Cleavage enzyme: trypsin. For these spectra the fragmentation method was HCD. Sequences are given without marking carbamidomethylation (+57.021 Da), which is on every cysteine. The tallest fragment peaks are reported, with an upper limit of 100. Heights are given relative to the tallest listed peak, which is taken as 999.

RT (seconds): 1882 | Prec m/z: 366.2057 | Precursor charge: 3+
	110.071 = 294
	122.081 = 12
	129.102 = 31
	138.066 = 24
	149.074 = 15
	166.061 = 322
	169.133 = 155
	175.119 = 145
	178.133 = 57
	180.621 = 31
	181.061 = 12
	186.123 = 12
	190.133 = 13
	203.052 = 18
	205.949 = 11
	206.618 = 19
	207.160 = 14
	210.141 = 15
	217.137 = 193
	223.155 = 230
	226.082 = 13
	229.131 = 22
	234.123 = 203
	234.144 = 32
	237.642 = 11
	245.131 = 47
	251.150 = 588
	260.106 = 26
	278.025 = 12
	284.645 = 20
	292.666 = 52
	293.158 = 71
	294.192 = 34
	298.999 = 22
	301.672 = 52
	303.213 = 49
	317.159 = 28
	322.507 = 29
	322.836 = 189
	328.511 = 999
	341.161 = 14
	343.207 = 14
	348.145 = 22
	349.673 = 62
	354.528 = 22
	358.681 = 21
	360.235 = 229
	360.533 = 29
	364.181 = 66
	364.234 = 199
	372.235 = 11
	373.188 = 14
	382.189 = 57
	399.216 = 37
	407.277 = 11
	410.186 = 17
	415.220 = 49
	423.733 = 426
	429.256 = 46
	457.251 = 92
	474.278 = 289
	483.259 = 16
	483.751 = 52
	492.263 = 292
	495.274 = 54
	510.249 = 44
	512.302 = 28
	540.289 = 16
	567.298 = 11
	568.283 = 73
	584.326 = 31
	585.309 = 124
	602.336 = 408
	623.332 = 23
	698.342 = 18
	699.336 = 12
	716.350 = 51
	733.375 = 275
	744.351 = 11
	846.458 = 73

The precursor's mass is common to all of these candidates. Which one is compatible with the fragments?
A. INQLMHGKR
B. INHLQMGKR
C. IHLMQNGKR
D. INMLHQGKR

The answer is C, IHLMQNGKR.

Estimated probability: 99%
Peak identities: 175.119 (y1); 303.213 (y2); 360.235 (y3); 180.621 (y3++); 474.278 (y4); 237.642 (y4++); 602.336 (y5); 301.672 (y5++); 733.375 (y6); 245.131 (y6+++); 846.458 (y7); 423.733 (y7++); 492.263 (y8++); 328.511 (y8+++); 251.150 (b2); 364.234 (b3); 495.274 (b4); 623.332 (b5); 343.207 (y3-NH3); 457.251 (y4-NH3); 229.131 (y4-NH3++); 585.309 (y5-NH3); 293.158 (y5-NH3++); 716.350 (y6-NH3); 358.681 (y6-NH3++); 415.220 (y7-NH3++); 483.751 (y8-NH3++); 223.155 (a2); 360.533 (p-NH3+++); 186.123 (int(GK)); 260.106 (int(MQ)); 373.188 (int(LMQ)); 382.189 (int(HLM)); 510.249 (int(HLMQ)); 110.071 (imm. H)